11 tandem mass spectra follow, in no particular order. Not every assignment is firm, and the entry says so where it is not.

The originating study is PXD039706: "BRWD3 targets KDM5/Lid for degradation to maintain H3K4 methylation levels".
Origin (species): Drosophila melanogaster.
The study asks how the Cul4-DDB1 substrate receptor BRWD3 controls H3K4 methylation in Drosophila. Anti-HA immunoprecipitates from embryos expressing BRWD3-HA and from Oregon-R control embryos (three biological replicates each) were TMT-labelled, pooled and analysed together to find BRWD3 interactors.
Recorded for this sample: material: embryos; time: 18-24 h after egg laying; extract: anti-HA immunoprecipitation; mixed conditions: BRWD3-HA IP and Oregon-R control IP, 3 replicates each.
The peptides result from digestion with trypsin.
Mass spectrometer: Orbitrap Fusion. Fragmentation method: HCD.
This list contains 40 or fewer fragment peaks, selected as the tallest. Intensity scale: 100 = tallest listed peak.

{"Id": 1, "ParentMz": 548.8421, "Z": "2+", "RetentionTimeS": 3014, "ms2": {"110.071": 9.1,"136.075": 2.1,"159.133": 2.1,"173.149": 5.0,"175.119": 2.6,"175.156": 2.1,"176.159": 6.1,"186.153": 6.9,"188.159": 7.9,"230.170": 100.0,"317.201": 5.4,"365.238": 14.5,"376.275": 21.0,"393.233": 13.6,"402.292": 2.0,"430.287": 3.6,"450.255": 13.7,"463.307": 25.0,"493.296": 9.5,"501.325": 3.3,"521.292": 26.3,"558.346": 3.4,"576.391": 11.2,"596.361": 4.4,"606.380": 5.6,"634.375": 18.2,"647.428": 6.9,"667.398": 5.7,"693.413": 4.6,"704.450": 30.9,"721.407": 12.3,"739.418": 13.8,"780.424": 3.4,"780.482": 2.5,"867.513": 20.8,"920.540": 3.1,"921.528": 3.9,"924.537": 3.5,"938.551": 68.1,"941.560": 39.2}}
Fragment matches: none
First choice: not identified

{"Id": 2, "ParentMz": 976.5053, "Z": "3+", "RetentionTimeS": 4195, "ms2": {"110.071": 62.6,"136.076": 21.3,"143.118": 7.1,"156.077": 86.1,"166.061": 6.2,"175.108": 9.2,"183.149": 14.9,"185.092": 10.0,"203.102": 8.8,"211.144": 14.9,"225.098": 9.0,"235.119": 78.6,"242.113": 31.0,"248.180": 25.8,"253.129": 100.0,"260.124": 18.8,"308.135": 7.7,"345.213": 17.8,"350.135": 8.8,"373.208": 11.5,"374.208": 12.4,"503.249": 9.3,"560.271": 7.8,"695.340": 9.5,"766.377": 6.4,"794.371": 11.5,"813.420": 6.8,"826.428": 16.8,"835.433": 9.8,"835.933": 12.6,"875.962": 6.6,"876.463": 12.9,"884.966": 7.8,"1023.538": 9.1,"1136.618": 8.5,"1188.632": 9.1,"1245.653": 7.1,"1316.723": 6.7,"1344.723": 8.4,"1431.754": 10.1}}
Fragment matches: 136.076 is Imm-Y, 826.428 is y12-H2O++, 835.433 is y12++, 835.933 is y12++ M+1, 875.962 is y13-H2O++, 876.463 is y13-NH3++, 884.966 is y13++
First choice: (+229.16)-RC(+57.02)GFFFDVFGLSLPEYLNC(+57.02)K(+229.16), probability 60% or (+229.16)-AEREFQSATGVQRTPNAHITELSR, probability 15%
Different peptides fit this precursor.

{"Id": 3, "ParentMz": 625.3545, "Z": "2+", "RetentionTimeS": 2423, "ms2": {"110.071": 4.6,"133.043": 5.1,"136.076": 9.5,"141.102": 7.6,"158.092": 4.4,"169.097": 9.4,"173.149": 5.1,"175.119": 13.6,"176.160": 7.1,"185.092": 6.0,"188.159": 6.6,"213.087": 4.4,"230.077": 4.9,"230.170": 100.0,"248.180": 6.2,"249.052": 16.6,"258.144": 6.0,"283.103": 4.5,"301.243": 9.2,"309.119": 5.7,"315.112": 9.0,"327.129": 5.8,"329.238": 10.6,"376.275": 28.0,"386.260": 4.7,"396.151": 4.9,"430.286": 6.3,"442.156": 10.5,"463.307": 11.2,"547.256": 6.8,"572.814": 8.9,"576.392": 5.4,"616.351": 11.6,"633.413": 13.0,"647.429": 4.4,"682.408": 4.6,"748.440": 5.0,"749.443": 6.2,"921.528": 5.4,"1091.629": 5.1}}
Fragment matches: 230.170 is cleaved tag, 376.275 is y1, 463.307 is y2, 616.351 is precursor-H2O++
First choice: (+229.16)-IADEESK(+229.16), probability 35%

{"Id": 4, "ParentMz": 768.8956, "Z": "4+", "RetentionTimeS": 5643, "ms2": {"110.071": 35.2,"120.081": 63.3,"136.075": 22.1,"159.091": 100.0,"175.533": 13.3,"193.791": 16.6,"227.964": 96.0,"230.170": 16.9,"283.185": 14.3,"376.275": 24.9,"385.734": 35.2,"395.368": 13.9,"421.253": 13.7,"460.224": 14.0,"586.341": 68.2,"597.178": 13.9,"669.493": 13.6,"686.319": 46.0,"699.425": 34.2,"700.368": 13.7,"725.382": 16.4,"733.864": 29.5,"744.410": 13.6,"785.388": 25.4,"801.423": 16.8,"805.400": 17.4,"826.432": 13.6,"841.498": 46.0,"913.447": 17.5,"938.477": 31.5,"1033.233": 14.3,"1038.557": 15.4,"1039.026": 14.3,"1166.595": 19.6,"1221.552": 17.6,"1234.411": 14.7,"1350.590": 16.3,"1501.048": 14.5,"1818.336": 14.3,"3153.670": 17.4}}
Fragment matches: 110.071 is Imm-H, 136.075 is Imm-Y, 230.170 is cleaved tag, 586.341 is b3, 699.425 is b4, 805.400 is y7, 841.498 is b6
First choice: (+229.16)-VEQIAAIAQELNTLEYHDC(+57.02)VSVNAR, probability 60%

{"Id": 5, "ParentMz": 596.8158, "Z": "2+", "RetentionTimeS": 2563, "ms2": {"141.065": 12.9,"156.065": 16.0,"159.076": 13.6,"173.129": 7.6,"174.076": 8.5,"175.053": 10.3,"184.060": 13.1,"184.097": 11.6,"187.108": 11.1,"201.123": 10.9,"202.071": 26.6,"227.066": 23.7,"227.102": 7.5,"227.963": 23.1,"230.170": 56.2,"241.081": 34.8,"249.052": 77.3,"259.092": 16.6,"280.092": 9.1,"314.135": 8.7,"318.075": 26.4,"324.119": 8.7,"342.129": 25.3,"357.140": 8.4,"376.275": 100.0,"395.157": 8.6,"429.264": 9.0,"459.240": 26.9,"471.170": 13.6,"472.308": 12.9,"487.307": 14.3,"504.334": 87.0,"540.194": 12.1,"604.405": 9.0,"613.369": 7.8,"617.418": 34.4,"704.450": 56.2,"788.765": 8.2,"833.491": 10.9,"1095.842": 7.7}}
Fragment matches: 230.170 is cleaved tag, 342.129 is b2-H2O, 376.275 is y1, 487.307 is y3-NH3, 504.334 is y3, 617.418 is y4, 833.491 is y6
First choice: (+42.01)-MWTDLAGK(+229.16), probability 65%

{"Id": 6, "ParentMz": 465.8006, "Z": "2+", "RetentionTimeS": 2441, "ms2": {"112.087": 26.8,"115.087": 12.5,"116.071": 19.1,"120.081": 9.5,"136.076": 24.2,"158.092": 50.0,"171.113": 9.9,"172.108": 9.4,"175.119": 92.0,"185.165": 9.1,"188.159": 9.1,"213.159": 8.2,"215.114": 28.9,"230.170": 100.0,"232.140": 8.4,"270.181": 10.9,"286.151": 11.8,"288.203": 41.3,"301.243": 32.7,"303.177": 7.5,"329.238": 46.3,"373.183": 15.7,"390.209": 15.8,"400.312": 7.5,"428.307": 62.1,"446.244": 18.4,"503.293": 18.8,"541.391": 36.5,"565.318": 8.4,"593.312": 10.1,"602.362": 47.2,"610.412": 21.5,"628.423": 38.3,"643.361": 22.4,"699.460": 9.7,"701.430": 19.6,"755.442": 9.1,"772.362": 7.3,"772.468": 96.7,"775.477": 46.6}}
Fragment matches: 112.087 is Imm-R-NH3, 158.092 is y1-NH3, 175.119 is y1, 185.165 is int. VI-CO, 213.159 is int. VI, 215.114 is y2-NH3, 230.170 is cleaved tag, 232.140 is y2, 286.151 is y3-NH3, 301.243 is a1, 303.177 is y3, 329.238 is b1, 373.183 is y4-NH3, 390.209 is y4, 400.312 is a2, 428.307 is b2, 503.293 is y5, 541.391 is b3, 602.362 is y6, 610.412 is b4-H2O, 628.423 is b4, 699.460 is b5
First choice: (+229.16)-VVISAGR, probability 95%
PTMs: a TMT 6/10/11-plex tag on the N-terminus; Monoisotopic mass: 929.5861 Da; Precursor error: +0.6 ppm; Share of listed intensity explained: 64%; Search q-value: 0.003; Order not fixed by the main ion series: none

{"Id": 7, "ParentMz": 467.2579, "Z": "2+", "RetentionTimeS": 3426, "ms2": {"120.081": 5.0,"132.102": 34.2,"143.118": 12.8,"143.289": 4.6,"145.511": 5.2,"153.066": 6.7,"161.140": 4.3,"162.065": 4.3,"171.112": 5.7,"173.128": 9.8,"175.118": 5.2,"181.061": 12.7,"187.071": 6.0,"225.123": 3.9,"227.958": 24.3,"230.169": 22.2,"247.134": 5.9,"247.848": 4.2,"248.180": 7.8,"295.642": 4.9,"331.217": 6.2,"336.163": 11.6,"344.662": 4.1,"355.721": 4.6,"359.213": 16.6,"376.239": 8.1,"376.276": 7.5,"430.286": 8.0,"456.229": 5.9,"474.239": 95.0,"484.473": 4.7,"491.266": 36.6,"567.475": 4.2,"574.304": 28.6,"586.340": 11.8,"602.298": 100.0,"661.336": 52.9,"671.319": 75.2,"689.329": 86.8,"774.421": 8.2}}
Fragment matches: none
First choice: no reliable match

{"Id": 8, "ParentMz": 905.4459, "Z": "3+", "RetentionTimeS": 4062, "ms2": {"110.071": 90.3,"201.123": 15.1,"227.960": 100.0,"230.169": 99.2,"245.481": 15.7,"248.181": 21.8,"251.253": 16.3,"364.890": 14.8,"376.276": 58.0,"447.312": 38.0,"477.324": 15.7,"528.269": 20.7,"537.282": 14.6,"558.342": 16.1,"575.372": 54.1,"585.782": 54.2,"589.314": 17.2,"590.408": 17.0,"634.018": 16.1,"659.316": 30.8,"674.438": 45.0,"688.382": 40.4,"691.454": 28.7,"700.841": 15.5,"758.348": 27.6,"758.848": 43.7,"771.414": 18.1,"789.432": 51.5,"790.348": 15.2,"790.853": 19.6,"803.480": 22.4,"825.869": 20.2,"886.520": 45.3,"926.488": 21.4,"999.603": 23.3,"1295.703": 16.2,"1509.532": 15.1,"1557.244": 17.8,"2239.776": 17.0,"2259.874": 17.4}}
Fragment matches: none
First choice: no reliable match

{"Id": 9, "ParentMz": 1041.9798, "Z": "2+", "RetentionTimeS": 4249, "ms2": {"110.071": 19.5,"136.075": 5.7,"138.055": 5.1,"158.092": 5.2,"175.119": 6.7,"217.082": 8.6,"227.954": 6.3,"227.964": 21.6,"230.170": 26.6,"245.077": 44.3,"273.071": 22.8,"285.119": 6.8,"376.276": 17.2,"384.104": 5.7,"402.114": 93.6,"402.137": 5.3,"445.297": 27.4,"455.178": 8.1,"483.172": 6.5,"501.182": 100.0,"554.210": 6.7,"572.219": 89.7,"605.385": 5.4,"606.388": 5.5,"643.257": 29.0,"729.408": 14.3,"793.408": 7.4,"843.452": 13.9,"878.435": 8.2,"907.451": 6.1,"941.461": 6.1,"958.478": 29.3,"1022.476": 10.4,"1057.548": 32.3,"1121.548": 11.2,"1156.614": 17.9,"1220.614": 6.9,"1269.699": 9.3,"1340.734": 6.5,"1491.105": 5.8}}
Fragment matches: none
First choice: unidentified

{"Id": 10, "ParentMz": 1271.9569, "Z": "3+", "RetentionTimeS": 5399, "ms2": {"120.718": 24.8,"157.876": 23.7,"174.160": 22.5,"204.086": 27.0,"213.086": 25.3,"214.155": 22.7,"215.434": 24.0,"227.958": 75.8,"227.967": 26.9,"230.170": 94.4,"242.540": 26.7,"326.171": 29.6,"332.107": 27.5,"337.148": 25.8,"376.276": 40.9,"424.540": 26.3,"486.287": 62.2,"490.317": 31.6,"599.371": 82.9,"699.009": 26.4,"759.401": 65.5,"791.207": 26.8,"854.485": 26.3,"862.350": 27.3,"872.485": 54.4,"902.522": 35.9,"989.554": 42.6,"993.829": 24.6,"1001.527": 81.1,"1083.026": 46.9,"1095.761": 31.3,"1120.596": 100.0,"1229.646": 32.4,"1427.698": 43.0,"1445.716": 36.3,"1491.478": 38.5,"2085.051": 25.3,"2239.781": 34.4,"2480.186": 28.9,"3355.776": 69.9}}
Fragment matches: 230.170 is cleaved tag, 376.276 is y1, 486.287 is b2, 490.317 is y2, 599.371 is b3, 759.401 is b4, 872.485 is b5, 902.522 is y6, 989.554 is y7, 1001.527 is b6, 1229.646 is b8
First choice: (+229.16)-QQIC(+57.02)LELDELVPDYDDLM(+15.99)EIM(+15.99)SNANLNK(+229.16), probability 85%
PTMs: a TMT 6/10/11-plex tag on the N-terminus, carbamidomethylation on C4, oxidation on M18, oxidation on M21 and a TMT 6/10/11-plex tag on K28; Monoisotopic mass: 3812.8564 Da; Precursor error: -2.0 ppm; Share of listed intensity explained: 39%; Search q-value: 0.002; Order not fixed by the main ion series: Q1-Q2, L7-D8, E9-M21, N23-L26

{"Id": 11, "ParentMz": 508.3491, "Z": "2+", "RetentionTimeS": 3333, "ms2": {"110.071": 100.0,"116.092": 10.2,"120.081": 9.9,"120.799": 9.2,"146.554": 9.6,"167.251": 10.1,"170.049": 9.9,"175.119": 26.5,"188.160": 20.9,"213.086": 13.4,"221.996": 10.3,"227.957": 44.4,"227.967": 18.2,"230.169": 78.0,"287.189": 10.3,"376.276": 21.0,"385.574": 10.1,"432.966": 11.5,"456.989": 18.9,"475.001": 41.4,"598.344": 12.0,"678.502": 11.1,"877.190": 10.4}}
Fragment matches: none
First choice: unknown